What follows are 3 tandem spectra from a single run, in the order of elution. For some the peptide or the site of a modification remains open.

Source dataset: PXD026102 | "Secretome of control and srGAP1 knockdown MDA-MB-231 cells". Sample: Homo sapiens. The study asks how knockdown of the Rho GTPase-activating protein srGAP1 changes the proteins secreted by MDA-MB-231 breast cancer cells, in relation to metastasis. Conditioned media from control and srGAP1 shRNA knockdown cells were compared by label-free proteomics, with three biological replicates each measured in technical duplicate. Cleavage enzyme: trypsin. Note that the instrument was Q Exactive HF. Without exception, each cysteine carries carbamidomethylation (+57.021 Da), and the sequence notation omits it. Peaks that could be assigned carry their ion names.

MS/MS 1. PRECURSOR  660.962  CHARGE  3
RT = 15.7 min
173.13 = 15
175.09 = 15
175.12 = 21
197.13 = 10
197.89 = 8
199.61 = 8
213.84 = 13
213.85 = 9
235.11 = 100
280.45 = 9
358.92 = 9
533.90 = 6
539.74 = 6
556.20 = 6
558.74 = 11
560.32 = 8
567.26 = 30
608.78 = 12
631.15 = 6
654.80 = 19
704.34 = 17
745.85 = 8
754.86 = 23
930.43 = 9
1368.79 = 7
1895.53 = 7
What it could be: none found
Measured neutral mass: 1979.864 Da

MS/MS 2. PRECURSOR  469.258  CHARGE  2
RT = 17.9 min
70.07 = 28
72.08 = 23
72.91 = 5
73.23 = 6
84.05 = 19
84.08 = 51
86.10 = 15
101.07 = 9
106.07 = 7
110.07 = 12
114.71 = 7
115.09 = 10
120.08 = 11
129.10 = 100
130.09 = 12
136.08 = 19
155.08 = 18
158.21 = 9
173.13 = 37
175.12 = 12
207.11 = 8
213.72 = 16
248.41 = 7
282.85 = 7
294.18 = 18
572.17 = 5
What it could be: unidentified
Measured neutral mass: 936.501 Da

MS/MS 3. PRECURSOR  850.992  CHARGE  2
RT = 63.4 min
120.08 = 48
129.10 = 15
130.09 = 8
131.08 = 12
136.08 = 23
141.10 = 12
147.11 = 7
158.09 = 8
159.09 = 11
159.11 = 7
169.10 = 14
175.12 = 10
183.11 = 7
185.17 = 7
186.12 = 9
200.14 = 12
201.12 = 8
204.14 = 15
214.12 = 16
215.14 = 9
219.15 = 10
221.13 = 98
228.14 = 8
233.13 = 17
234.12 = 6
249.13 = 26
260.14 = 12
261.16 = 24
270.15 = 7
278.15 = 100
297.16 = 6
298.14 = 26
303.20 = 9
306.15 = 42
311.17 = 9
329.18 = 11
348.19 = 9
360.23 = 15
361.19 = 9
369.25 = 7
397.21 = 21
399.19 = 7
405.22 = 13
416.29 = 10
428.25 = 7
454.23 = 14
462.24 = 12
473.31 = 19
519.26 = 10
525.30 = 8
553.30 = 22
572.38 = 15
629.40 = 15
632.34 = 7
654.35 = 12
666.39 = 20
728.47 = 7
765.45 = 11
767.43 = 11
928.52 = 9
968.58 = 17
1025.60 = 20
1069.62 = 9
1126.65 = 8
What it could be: no confident match
Measured neutral mass: 1699.969 Da